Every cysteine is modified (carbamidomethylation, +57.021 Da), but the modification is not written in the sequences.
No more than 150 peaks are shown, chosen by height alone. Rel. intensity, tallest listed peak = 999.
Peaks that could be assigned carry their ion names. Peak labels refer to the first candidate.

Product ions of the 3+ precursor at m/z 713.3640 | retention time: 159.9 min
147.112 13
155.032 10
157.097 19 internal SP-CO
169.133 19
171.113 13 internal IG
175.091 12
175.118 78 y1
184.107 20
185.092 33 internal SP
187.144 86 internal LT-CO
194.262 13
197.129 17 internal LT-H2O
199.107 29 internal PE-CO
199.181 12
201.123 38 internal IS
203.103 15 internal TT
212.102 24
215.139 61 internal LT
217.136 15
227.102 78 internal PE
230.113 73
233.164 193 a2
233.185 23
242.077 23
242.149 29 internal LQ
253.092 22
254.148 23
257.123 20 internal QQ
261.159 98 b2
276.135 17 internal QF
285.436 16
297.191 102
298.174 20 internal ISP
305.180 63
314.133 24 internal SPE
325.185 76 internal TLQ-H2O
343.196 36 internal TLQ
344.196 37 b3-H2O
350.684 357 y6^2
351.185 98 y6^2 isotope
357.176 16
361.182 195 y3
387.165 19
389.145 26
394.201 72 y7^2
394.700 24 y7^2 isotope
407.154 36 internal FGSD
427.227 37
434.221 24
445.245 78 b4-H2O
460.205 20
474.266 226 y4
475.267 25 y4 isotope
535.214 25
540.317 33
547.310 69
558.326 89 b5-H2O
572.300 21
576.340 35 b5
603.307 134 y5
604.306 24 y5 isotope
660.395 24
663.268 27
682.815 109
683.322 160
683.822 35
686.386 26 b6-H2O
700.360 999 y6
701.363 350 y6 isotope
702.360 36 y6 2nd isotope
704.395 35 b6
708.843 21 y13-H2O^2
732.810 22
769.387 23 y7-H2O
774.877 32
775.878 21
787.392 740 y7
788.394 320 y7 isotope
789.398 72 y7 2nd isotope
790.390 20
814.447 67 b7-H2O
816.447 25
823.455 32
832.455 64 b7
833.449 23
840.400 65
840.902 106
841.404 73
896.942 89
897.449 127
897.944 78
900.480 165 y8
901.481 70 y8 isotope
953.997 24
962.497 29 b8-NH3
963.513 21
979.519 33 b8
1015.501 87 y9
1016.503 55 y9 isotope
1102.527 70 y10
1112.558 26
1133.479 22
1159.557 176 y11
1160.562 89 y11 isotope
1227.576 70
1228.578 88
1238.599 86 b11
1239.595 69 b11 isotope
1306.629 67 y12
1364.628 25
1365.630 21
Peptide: FLTTLQQFGSDISPEIGER, probability 99%
Modifications: none
Formula: C95H148N24O32
Precursor error: +0.5 ppm
Explained intensity: 74%
Cleavages seen: 14 of 18
Organism: Homo sapiens
Neutral mass: 2137.070 Da

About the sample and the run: Material from Homo sapiens was analysed. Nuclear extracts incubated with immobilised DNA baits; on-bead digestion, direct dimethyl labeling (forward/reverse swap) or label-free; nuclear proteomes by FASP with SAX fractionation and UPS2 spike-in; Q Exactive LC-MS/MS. Recorded for this sample: strain: K562; treatment: none (nuclear proteome); extract: nuclear extract, FASP digest; method: label-free, SAX fractionation; fraction: SAX pH 3. The protease here was trypsin. Fragmentation | HCD.